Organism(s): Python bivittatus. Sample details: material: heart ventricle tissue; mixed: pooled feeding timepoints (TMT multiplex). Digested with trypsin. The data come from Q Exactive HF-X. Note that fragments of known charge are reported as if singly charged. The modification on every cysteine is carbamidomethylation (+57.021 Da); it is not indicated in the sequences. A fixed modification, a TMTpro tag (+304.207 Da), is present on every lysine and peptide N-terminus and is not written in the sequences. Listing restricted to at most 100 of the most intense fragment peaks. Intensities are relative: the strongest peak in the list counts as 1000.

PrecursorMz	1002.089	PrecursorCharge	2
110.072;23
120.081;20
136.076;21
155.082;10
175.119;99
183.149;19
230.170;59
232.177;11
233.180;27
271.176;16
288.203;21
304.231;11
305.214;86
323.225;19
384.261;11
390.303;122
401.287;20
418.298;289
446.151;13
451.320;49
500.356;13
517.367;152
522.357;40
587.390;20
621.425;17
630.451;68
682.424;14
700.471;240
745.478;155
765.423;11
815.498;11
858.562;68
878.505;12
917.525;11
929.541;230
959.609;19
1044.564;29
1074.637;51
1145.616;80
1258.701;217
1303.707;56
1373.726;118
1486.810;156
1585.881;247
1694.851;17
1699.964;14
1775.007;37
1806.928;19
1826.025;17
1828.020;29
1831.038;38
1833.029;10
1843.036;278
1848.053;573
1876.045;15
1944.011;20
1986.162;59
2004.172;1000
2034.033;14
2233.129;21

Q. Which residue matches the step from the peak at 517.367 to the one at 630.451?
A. Observed difference: 113.084. Matching residue: leucine or isoleucine (L/I). Residue mass: 113.084.

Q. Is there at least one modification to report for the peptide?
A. Modifications to report: none.

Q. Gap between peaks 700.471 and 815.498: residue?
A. gap=115.027; residue=aspartate (D); residue mass=115.027

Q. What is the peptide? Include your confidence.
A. IVLDITDNDLSVIIR
Assignment confidence: 0.99
Competing matches: none in contention

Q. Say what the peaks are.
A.
418.298 → b1
1585.881 → y14
700.471 → y6
929.541 → y8
1258.701 → y11
1486.810 → y13
745.478 → b4
517.367 → b2
390.303 → a1
1373.726 → y12
175.119 → y1
305.214 → cleaved tag
1145.616 → y10
858.562 → b5
630.451 → b3
1303.707 → b9
1074.637 → b7
1044.564 → y9
288.203 → y2
587.390 → y5
401.287 → y3
959.609 → b6
271.176 → y2-NH3
500.356 → y4
446.151 → TDND internal
384.261 → y3-NH3
815.498 → y7

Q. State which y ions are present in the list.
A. y1, y2, y3, y4, y5, y6, y7, y8, y9, y10, y11, y12, y13 and y14.

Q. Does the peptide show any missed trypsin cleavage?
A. No, none.